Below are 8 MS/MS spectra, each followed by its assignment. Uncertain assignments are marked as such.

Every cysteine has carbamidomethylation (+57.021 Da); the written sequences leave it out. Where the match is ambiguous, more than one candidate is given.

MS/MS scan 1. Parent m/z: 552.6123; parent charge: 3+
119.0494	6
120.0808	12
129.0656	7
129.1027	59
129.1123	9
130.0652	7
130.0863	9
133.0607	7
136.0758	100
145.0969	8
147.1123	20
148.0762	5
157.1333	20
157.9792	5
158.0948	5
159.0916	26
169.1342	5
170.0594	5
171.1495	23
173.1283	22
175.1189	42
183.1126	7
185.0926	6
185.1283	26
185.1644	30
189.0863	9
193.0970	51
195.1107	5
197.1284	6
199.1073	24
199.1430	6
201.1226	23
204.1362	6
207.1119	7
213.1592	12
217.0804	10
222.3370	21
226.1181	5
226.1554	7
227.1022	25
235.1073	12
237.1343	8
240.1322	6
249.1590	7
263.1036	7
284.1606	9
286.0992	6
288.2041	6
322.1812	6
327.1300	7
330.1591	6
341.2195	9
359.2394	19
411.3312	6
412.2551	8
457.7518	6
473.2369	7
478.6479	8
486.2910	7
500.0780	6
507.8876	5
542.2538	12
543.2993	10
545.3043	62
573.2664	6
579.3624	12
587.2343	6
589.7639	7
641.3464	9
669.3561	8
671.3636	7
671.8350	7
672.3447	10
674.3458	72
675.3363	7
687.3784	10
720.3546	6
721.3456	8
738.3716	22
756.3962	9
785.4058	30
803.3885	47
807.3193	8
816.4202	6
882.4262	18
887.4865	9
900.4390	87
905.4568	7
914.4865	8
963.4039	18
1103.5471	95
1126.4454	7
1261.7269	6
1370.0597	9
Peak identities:
129.11	immonium R
158.09	y1-NH3
175.12	y1
189.09	a2
217.08	b2
284.16	int PVS
288.20	y2
327.13	b3-H2O
359.24	y3
412.26	int KPVS
473.24	b4
545.30	y5
669.36	b6
674.35	y6
738.37	b7-H2O
803.39	y7
882.43	y8-H2O
900.44	y8
Assignment: [Formyl]-TSQKPVSPEEGEALR (toss-up, 45%) / TS[Formyl]QKPVSPEEGEALR (long shot, 25%) / T[Formyl]SQKPVSPEEGEALR (long shot, 15%)
The fragments leave the site open.

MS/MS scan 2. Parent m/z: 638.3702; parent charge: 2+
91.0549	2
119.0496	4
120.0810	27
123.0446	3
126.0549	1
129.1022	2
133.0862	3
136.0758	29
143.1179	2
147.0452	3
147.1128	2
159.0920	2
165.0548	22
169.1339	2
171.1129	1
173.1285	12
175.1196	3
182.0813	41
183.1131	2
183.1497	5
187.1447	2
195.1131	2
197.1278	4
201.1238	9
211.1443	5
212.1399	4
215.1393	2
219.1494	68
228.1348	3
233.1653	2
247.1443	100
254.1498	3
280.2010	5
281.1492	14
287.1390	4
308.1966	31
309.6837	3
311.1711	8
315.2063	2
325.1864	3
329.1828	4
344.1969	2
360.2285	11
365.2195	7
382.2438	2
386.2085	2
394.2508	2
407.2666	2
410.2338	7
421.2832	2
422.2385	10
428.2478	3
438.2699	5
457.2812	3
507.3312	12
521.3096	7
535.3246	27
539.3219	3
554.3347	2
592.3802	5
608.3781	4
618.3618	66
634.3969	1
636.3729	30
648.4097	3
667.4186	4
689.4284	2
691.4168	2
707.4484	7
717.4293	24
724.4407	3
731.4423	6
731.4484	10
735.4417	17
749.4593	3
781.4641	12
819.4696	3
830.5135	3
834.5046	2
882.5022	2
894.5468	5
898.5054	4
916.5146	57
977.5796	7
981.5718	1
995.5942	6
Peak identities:
120.08	immonium F
136.08	immonium Y
143.12	int IG-CO
171.11	int IG
173.13	int TV-CO
182.08	y1
183.11	int TV-H2O
183.15	int LP-CO
187.14	int LT-CO
195.11	int PP
197.13	int LT-H2O
201.12	int TV
211.14	int LP
215.14	int LT
219.15	a2
228.13	int IGG
247.14	b2
281.15	y2
308.20	int LPP
325.19	int PIGG
329.18	int GGLT
360.23	b3
365.22	int PPIG
421.28	int LPPI
422.24	int PPIGG
438.27	int PIGGL
457.28	b4
535.32	int PPIGGL
539.32	int PIGGLT
554.33	b5
667.42	b6
724.44	b7
781.46	b8
819.47	y8
894.55	b9
898.51	y9-H2O
916.51	y9
977.58	b10-H2O
995.59	b10
Assignment: VFLPPIGGLTVY (near certain, 99%)

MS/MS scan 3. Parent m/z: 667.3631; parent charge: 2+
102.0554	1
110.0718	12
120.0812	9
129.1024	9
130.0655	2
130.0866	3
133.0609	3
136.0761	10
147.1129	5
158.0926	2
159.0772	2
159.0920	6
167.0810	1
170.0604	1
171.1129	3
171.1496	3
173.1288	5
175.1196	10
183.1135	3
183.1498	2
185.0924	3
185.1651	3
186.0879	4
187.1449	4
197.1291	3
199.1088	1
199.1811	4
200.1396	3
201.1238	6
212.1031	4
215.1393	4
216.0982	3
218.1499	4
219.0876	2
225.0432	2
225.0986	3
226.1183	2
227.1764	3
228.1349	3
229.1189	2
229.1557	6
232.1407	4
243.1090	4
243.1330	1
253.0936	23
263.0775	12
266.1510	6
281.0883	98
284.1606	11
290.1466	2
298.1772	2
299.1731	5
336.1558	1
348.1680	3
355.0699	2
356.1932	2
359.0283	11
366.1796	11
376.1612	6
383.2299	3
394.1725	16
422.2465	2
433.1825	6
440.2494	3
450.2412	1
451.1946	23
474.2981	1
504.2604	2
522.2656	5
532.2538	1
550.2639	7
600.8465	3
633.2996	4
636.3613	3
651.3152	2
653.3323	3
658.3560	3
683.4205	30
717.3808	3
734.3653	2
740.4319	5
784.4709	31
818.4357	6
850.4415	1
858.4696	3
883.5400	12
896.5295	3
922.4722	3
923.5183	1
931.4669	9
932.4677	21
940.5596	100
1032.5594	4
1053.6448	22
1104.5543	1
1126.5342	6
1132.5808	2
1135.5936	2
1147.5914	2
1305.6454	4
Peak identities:
110.07	immonium H
158.09	y1-NH3
171.11	int IG
173.13	int VT-CO
175.12	y1
183.11	int VT-H2O
186.09	int AN
199.11	int TP
200.14	int NL-CO
201.12	int VT
228.13	int NL
253.09	a2
263.08	b2-H2O
281.09	b2
298.18	int VTP
299.17	int LAN
366.18	a3
376.16	b3-H2O
383.23	int TPLA
394.17	b3
433.18	b4-H2O
451.19	b4
522.27	a5
532.25	b5-H2O
550.26	b5
633.30	b6-H2O
651.32	b6
658.36	parent-H2O^2+
683.42	y6
784.47	y7
883.54	y8
940.56	y9
1053.64	y10
Assignment: [Formyl]-DHIGVTPLANLR (likely, 75%)

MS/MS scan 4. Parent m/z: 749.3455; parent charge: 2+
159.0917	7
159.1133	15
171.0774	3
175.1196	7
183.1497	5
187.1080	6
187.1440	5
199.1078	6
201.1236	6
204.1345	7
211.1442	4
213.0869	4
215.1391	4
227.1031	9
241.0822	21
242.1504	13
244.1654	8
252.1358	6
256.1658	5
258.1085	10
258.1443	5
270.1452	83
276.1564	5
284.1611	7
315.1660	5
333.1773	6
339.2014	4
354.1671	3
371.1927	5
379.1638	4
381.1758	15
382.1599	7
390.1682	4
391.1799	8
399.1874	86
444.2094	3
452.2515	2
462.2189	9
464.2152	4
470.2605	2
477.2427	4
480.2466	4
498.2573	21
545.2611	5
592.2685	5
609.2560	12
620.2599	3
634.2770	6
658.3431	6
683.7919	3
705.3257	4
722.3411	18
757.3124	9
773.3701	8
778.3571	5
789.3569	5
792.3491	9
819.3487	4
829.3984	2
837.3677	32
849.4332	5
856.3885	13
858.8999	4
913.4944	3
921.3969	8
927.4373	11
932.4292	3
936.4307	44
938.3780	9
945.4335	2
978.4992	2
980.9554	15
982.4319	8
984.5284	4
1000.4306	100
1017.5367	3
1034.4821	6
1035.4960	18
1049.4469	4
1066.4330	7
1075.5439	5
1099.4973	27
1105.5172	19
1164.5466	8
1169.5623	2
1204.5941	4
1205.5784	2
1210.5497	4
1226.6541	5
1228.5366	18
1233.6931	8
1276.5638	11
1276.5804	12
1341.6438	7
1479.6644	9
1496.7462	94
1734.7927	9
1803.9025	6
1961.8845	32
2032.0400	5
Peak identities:
187.11	y2-NH3
204.13	y2
242.15	a2
252.14	b2-H2O
258.11	int QE
270.15	b2
315.17	y3-H2O
333.18	y3
371.19	a3
381.18	b3-H2O
382.16	b3-NH3
390.17	int LM[Oxidation]E
399.19	b3
444.21	y4-H2O
462.22	y4
470.26	a4
480.25	b4-H2O
498.26	b4
545.26	y5-CH4SO
609.26	y5
658.34	y6-CH4SO
722.34	y6
773.37	y7-CH4SO
819.35	y7-H2O
837.37	y7
936.43	y8-CH4SO
1000.43	y8
1035.50	y9-CH4SO
1099.50	y9
1164.55	y10-CH4SO
1228.54	y10
Assignment: [Formyl]-LQEVYDLM[Oxidation]EEGK (likely, 80%)

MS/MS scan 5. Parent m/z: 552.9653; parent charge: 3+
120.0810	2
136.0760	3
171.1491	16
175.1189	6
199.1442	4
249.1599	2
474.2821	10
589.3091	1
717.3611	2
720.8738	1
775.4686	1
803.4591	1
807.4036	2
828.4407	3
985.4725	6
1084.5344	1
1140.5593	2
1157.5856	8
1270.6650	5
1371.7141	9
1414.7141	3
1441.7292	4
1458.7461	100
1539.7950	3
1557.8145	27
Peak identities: no assignments
Assignment: not identified

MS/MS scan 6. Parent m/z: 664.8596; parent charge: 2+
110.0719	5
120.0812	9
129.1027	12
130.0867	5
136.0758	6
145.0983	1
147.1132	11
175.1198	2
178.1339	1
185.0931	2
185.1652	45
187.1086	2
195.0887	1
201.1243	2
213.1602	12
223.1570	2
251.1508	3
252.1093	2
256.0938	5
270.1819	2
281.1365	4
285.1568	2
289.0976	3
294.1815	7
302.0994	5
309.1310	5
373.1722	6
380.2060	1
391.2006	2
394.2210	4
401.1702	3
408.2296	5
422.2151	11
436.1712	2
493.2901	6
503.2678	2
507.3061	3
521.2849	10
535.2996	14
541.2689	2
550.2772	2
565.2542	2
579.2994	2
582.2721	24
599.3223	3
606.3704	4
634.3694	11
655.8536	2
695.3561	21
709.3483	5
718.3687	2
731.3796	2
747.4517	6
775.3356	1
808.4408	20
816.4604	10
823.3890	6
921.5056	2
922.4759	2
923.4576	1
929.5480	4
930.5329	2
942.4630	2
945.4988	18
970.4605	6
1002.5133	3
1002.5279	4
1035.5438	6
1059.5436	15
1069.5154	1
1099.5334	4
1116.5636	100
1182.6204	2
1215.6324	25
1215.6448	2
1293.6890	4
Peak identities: no assignments
Assignment: unidentified

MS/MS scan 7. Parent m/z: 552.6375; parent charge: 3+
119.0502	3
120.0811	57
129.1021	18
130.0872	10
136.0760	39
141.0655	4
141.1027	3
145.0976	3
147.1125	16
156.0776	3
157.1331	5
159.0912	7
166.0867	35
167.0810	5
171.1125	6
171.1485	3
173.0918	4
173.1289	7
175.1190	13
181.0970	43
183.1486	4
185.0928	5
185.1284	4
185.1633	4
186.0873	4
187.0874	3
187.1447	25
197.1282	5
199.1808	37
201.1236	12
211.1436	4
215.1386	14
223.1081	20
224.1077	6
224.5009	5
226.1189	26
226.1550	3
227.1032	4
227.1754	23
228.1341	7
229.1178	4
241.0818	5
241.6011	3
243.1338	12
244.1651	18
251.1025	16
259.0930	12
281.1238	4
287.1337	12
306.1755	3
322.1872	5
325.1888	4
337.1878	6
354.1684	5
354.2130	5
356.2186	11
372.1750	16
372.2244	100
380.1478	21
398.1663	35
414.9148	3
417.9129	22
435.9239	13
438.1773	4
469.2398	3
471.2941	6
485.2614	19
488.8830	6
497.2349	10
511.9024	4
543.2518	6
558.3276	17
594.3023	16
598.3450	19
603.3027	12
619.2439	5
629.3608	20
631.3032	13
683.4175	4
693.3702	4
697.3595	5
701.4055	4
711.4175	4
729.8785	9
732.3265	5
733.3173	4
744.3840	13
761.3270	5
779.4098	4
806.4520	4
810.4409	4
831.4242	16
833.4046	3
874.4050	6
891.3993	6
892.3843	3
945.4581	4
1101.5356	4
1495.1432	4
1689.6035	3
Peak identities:
129.10	y1-H2O
130.09	y1-NH3
147.11	y1
199.18	a2
227.18	b2
306.18	y6-H2O^2+
325.19	int VPQ
354.17	int LEE-H2O
354.21	y3-H2O
356.22	b3
372.18	int LEE
372.22	y3
471.29	y4
485.26	b4
558.33	y5
598.35	b5
629.36	y6
711.42	b6
744.38	y7
831.42	y8
945.46	y9
Assignment: LLEELLNSDASVPQK (very likely, 95%)

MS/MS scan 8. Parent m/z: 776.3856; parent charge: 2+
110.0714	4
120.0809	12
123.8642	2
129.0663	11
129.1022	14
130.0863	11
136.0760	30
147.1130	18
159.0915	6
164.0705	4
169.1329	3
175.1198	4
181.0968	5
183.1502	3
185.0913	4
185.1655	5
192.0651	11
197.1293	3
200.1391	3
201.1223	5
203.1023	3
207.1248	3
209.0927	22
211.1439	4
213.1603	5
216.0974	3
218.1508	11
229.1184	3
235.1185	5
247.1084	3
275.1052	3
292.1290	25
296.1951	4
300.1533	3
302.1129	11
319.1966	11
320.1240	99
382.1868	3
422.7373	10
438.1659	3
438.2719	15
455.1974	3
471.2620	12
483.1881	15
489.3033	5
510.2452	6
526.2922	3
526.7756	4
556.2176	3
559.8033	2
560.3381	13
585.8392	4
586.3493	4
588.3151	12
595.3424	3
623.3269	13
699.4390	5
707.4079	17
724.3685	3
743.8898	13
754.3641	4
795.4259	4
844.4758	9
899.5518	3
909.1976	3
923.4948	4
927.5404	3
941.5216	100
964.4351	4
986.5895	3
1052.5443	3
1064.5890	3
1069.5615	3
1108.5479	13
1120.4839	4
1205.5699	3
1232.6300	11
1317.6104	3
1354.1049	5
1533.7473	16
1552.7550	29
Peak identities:
110.07	immonium H
120.08	immonium F
129.07	int AG
129.10	y1-H2O
130.09	y1-NH3
136.08	immonium Y
147.11	y1
164.07	a1
192.07	b1
200.14	y2-H2O
201.12	y2-NH3
207.12	int PH-CO
218.15	y2
235.12	int PH
292.13	a2
302.11	b2-H2O
319.20	y3
320.12	b2
382.19	int PHF
422.74	y8^2+
455.20	a3
471.26	y9^2+
483.19	b3
489.30	y5
510.25	int QPHF
526.29	y10-H2O^2+
526.78	y10-NH3^2+
560.34	y6
623.33	int PHFAGI
707.41	y7
844.48	y8
941.52	y9
1052.54	y10-NH3
1120.48	b9
1232.63	y11
Assignment: [Formyl]-YQYQPHFAGITAK (very likely, 90%)

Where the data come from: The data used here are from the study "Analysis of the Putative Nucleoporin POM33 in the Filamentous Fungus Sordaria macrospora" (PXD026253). Organism(s): Sordaria macrospora. Enzyme used for proteolysis: trypsin. Measured on Q Exactive HF. Processing: isotope clusters collapsed and converted to charge 1; other peaks left as measured.